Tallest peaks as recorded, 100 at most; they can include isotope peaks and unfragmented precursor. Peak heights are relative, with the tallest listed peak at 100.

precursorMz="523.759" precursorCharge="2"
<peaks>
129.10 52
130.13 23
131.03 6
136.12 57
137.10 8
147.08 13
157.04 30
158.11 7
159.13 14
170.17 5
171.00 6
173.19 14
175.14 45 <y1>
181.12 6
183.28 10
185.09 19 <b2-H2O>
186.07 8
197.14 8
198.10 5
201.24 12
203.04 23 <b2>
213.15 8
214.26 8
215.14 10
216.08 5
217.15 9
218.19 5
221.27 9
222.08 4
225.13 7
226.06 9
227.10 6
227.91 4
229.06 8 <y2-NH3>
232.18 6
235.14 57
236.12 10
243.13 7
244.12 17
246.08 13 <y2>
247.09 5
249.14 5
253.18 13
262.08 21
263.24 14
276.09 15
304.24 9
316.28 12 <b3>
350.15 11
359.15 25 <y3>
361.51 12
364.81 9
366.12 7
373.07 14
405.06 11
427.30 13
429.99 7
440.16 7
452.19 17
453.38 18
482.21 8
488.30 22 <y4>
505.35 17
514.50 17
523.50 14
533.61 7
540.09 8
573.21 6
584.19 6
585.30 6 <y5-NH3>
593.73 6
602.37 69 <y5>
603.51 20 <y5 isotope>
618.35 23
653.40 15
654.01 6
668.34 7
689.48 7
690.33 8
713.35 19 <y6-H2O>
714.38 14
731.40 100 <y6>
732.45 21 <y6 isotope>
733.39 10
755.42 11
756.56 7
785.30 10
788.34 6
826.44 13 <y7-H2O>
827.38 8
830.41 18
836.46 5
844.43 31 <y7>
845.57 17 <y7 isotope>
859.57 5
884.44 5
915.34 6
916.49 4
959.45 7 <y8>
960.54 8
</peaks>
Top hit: SDIENELAR (prob. 99%)
Modified residues: none | Formula: C42H71N13O18 | Monoisotopic mass: 1045.5040 Da | Backbone bonds with an ion: 8 of 8 | Protein match: Aminotransferase class-III (MSMEG_5211, A0R2R8) | Taxon: Mycolicibacterium smegmatis | Measured neutral mass: 1045.503 Da | Order not shown by the fragments: none

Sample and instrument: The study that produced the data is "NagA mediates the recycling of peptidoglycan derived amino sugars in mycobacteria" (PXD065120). This sample is of Mycolicibacterium smegmatis origin. Recorded for this sample: material: whole cells; medium: Middlebrook 7H9; time: mid-exponential phase (OD600 0.8); genotype: nagA deletion mutant. enzyme=trypsin. Source instrument: Orbitrap Fusion. Fragment m/z values are accurate only to about 0.5.